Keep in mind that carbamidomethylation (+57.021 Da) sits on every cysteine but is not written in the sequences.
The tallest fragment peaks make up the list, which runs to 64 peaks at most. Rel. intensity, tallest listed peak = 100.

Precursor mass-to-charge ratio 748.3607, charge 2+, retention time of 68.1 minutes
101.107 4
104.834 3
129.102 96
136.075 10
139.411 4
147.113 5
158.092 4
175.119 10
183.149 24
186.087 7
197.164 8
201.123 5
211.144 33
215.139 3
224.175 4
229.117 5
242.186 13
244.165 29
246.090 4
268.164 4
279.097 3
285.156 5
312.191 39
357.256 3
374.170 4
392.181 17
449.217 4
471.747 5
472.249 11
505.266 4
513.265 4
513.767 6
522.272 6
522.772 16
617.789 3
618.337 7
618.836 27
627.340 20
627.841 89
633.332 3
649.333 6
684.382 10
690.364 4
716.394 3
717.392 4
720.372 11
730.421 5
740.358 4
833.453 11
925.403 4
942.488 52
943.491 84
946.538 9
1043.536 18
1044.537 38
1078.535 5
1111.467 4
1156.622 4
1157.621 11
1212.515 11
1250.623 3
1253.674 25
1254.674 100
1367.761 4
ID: NMTACMLATNLGAK [toss-up, 45%]
Fragment matches:
- K immonium, 101.11
- y1-H2O, 129.10
- y1, 147.11
- y2-NH3, 201.12
- b2, 246.09
- y10, 1078.54
- y12, 1250.62
Probably mixed in: KIPLTPEEVEALR, charge 2, m/z 747.93; its peaks: y1 175.12, b2 242.19, y6 716.39, y8 942.49, y9 1043.54, y10 1156.62, y11 1253.67

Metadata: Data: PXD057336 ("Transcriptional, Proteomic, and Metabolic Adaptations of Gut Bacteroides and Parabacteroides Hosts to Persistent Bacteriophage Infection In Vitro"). The protease used was trypsin. Spectra were recorded on Orbitrap Exploris 480 using HCD fragmentation.